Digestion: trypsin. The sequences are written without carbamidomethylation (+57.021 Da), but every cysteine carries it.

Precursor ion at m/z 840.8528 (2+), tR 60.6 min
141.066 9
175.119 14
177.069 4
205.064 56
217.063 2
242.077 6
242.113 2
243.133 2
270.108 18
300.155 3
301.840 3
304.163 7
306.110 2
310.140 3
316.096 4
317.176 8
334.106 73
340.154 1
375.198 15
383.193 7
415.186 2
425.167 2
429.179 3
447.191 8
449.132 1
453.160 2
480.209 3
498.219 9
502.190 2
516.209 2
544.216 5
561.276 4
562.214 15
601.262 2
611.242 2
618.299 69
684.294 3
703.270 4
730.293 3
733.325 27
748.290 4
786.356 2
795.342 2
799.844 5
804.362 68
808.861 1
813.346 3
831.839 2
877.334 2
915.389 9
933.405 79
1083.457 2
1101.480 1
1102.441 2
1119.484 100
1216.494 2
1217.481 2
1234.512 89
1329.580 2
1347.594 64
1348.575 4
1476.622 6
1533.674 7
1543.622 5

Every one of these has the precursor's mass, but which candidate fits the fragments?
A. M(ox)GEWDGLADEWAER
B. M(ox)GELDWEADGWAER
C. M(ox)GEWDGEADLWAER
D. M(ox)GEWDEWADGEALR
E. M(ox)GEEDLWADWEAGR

Best fit: B
Number of matched b and y ions: 9 for A, 17 for B, 9 for C, 6 for D and 10 for E.

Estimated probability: 0.99
Assignments:
b2-CH4SO+ 141.07
y1+ 175.12
a2+ 177.07
b2+ 205.06
internal EL 243.13
b3-CH4SO+ 270.11
internal GEL 300.16
y2+ 304.16
a3+ 306.11
b3-H2O+ 316.10
b3+ 334.11
y3+ 375.20
b4-CH4SO+ 383.19
b4-H2O+ 429.18
b4+ 447.19
b5-CH4SO+ 498.22
internal DWEA 502.19
y4+ 561.28
b5+ 562.21
y5+ 618.30
b6-CH4SO+ 684.29
y6+ 733.33
b6+ 748.29
y7-H2O+ 786.36
y7+ 804.36
precursor-H2O++ 831.84
b7+ 877.33
y8-H2O+ 915.39
y8+ 933.41
y9-H2O+ 1101.48
y9+ 1119.48
y10-H2O+ 1216.49
y10-NH3+ 1217.48
y10+ 1234.51
y11-H2O+ 1329.58
y11+ 1347.59